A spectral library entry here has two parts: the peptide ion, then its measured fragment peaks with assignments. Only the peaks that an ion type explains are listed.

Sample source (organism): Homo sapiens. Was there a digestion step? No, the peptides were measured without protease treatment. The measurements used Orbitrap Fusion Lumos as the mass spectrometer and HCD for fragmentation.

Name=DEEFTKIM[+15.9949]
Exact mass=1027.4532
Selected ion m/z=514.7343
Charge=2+
       mz Rel. Int.       ion
=============================
  120.081       292    imm. F
  166.053       183      y(1)
  217.082       999      a(2)
  230.150       176   int(TK)
  245.077       945      b(2)
  279.136       187      y(2)
  374.119       274      b(3)
  407.233       319      y(3)
  490.303       170 int(FTKI)
  508.280       696      y(4)
  655.348       828      y(5)
  766.380       144  y(6)-H2O
  784.391       531      y(6)
ID confidence: confident, 99%

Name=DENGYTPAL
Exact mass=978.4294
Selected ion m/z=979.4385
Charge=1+
       mz Rel. Int.       ion
=============================
  136.076       403    imm. Y
  203.139       186      y(2)
  217.082       172      a(2)
  245.076       329      b(2)
  270.145       135  int(TPA)
  300.192       999      y(3)
  322.140       161  int(GYT)
  401.239       447      y(4)
  416.142       353      b(4)
  551.210       155      a(5)
  579.202       146      b(5)
  680.253       223      b(6)
ID confidence: confident, 99%